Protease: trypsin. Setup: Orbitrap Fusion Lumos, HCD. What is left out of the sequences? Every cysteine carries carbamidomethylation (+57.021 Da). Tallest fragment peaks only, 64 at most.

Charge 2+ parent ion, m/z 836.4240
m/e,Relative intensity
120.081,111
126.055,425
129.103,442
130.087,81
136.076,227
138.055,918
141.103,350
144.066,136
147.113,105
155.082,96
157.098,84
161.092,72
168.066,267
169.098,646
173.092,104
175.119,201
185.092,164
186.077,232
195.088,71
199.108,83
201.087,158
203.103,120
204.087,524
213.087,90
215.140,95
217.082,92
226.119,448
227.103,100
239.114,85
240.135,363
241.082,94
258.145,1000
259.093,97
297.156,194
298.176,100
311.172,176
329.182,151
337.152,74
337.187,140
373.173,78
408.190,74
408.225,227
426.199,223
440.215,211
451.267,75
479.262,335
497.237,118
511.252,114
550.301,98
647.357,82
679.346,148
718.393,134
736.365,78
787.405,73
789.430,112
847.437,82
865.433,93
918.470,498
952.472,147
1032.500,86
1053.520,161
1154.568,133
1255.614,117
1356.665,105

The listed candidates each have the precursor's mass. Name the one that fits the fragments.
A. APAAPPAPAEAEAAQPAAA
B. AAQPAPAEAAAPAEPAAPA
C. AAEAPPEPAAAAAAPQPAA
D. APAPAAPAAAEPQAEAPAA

D: APAPAAPAAAEPQAEAPAA. Ion types: b and y; matched: 6 for A, 4 for B, 3 for C and 12 for D.

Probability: 99%
Fragment annotation:
141.103,a2
161.092,y2
169.098,b2
240.135,b3
258.145,y3
297.156,PQA internal
311.172,y4-H2O
329.182,y4
337.187,b4
408.225,b5
426.199,AEPQ internal
440.215,y5-H2O
451.267,a6
479.262,b6
497.237,PQAEA internal
511.252,y6-H2O
647.357,b8
718.393,b9
736.365,y8-H2O
789.430,b10
918.470,b11